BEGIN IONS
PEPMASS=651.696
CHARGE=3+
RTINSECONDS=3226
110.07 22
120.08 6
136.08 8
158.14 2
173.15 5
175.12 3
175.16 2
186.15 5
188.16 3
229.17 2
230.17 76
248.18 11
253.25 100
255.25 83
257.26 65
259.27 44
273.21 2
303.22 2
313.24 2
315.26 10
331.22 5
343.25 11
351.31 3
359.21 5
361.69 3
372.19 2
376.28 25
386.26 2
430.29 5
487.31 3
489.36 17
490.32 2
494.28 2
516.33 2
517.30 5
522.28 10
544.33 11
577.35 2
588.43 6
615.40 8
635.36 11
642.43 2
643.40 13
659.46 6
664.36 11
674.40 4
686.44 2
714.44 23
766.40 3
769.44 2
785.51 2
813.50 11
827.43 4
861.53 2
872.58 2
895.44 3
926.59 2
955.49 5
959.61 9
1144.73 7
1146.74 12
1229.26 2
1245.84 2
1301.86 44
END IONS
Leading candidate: (tmt)-TWFYQHAETALK(tmt)
Probability: 90%
Competing matches: n/a
PTMs: a TMT 6/10/11-plex tag on the N-terminus and a TMT 6/10/11-plex tag on K12
Bonds covered: 8 of 11
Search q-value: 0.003
Observed mass: 1952.066 Da
Order not fixed by the main ion series: A7-A10
Explained peaks: immonium H (110.07), immonium F (120.08), immonium Y (136.08), whole tag (230.17), a1+ (303.22), b1+ (331.22), y1+ (376.28), y2+ (489.36), b2+ (517.30), b3+ (664.36), b4+ (827.43), y6+ (861.53), b5+ (955.49)
Looks chimeric with: (tmt)-LSGGVAVIK(tmt) [z=2] - b2+ (430.29), b3+ (487.31), b4+ (544.33), y3+ (588.43), b5+ (643.40), y4+ (659.46), b6+ (714.44), b7+ (813.50), y7+ (872.58), b8+ (926.59), y8+ (959.61)

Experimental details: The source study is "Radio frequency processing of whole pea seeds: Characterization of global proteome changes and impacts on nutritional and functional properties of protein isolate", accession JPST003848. Sample source (organism): Lathyrus oleraceus subsp. oleraceus. Sample conditions: material: seed protein isolate. The proteins had been digested by trypsin. Acquisition instrument: Q Exactive.